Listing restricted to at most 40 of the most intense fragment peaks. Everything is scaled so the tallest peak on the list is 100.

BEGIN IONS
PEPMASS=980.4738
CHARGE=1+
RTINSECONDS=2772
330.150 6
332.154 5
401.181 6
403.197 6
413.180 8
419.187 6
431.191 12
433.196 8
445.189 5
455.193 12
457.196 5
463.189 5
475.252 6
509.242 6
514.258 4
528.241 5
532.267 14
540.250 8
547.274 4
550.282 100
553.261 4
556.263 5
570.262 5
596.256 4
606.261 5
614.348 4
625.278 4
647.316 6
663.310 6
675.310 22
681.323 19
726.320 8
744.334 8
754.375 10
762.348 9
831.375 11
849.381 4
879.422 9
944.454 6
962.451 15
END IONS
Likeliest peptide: TPTMPFSSL
Match confidence: almost certain
Modified residues: none
Calculated mass: 979.4685 Da
Precursor error: -2.0 ppm
Matched intensity: 69%
Cleavages seen: 7 of 8
Species: Homo sapiens
Observed mass: 979.467 Da
Residues the ladder does not order: P2-T3
Explained peaks:
y5 550.282
y6 +M 681.323
y8 +PT 879.422
b4 431.191
b5 +P 528.241
b6 +F 675.310
b7 +S 762.348
b8 +S 849.381
y5-H2O 532.267
y6-H2O 663.310
b4-H2O 413.180
b7-H2O 744.334
b8-H2O 831.375
a4 403.197
a6 647.316
prec-H2O 962.451
internal-PTM 330.150
internal-PFS 332.154
internal-PFSS 419.187

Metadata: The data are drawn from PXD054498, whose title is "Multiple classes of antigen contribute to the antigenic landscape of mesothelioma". Taxonomy: Homo sapiens. Sample conditions: material: pleural effusion cells; clinical group: epithelioid malignant pleural mesothelioma; extract: HLA class I peptides (W6/32 immunoprecipitation). Peptides analyzed as is, no protease digest. Instrument of acquisition: Bruker Daltonics timsTOF series.